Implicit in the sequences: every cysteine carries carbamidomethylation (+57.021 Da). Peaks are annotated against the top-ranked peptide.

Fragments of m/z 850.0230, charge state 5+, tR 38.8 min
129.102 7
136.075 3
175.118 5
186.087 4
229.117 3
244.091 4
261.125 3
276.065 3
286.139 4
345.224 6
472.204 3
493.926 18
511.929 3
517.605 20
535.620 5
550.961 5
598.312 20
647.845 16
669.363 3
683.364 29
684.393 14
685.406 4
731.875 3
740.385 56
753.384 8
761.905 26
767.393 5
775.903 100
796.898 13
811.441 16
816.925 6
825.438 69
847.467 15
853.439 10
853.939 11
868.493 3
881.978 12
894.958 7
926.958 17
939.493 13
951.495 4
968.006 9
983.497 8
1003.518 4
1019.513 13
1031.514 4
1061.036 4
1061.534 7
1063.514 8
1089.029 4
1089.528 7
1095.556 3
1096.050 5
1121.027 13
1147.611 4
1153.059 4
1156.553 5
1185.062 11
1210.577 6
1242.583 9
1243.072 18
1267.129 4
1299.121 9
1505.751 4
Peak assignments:
775.903  b15++
825.438  b16++
740.385  b14++
683.364  b13++
598.312  b11++
517.605  b15+++
493.926  b14+++
926.958  y17++
647.845  b12++
847.467  y7
796.898  y15++
1019.513  y9
1121.027  y20++
939.493  b18++
881.978  b17++
853.939  y16++ M+1
1185.062  y22++
853.439  y16++
1299.121  y24++
968.006  b19++
1063.514  y19++
983.497  y18++
753.384  y14++
1089.528  y20-CH4SO++ M+1
894.958  y17-CH4SO++
1061.534  b21++ M+1
816.925  b16-NH3++
345.224  y3
175.118  y1
767.393  b15-NH3++
1156.553  y21++
1061.036  b21++
1147.611  y10
286.139  internal DVA
1031.514  y19-CH4SO++
1003.518  b20++
1089.029  y20-CH4SO++
186.087  internal AN
1153.059  y22-CH4SO++
244.091  internal DGA
951.495  y18-CH4SO++
1505.751  y14
229.117  internal LD
136.075  imm. Y
731.875  b14-NH3++
261.125  internal IM[+15.9949]
276.065  internal DC
Assignment: KPRPTRAEGSDVANAVLDGADCIM[+15.9949]LSGETAKGDYPLEAVR
Reliability: 99%
Modifications: oxidation on M24 | Chemical formula: C178H293N53O63S2 | Monoisotopic mass: 4245.0794 Da | Matched intensity: 82% | Protein: Pyruvate kinase PKM (PKM, P14618) | Taxon: Homo sapiens | Neutral mass: 4245.079 Da | Order not fixed by the main ion series: K1-D11, G27-A30, G32-D33, Y34-E37, A38-V39

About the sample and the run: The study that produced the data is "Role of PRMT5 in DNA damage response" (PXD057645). The sample was sourced from Homo sapiens. Conditions of this sample: treatment: untreated. Proteins were digested with trypsin. For these measurements the instrument was Orbitrap Exploris 240 and fragmentation was done by HCD.